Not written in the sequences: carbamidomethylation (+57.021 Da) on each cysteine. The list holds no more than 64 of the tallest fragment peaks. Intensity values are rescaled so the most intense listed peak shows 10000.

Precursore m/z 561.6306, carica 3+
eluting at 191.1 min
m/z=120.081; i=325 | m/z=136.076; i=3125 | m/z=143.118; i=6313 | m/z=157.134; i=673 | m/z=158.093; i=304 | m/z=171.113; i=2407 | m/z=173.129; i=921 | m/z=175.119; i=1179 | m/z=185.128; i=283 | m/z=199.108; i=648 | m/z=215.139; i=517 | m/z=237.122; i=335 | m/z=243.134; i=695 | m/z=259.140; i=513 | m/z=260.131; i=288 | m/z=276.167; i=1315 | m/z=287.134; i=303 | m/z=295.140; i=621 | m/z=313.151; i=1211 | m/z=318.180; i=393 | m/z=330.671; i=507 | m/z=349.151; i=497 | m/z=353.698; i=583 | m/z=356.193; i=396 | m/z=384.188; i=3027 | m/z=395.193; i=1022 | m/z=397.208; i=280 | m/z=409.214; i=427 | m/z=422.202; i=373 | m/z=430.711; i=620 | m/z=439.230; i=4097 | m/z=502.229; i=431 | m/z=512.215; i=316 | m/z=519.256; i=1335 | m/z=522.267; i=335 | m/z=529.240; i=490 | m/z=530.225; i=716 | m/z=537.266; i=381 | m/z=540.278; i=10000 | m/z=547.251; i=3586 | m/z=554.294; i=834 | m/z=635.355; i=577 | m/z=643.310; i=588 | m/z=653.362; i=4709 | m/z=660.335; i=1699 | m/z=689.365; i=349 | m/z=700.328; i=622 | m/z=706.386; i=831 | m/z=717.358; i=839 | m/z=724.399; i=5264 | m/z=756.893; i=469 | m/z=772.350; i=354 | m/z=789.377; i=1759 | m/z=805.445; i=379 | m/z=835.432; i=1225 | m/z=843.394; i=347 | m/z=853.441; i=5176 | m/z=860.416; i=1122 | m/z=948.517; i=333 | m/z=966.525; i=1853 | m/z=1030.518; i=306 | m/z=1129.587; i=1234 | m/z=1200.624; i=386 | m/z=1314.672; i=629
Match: GLPTNAYIEALTYTR (confidence 99%)
PTMs: none
Share of listed intensity explained: 85%
Cleavages seen: 12 of 14
Measured neutral mass: 1681.870 Da
Specificity: one end was not made by the enzyme
Stretches of unproven order: G1-L2, P3-T4
Matched peaks: {"y4+": 540.28, "a2+": 143.12, "y6+": 724.40, "y7+": 853.44, "y5+": 653.36, "y3+": 439.23, "int. PTNAY": 547.25, "immonium Y": 136.08, "int. PTNA": 384.19, "b2+": 171.11, "y8+": 966.53, "int. PTNAYI": 660.34, "y2+": 276.17, "y9+": 1129.59, "y7-H2O+": 835.43, "int. PTN": 313.15, "y1+": 175.12, "b7+": 717.36, "b6+": 554.29, "y6-H2O+": 706.39, "int. IE": 243.13, "int. AL-CO": 157.13, "int. PT": 199.11, "y11+": 1314.67, "b7-NH3+": 700.33, "int. PTN-H2O": 295.14, "y6-H2O++": 353.70, "y5-H2O+": 635.36, "int. LT": 215.14, "y2-NH3+": 259.14, "int. NAY": 349.15, "y13++": 756.89, "y5-H2O++": 318.18, "y10+": 1200.62, "b6-NH3+": 537.27, "y3-NH3+": 422.20, "a7+": 689.37, "y4-H2O+": 522.27, "y8-H2O+": 948.52, "b10+": 1030.52, "y1-NH3+": 158.09, "int. TNA": 287.13, "int. AL": 185.13}

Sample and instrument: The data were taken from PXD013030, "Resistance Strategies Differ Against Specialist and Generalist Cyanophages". Sample details: organism: Synechococcus; treatment: cyanophage infection. Digestion: trypsin. Note that the data were acquired on Q Exactive with HCD fragmentation.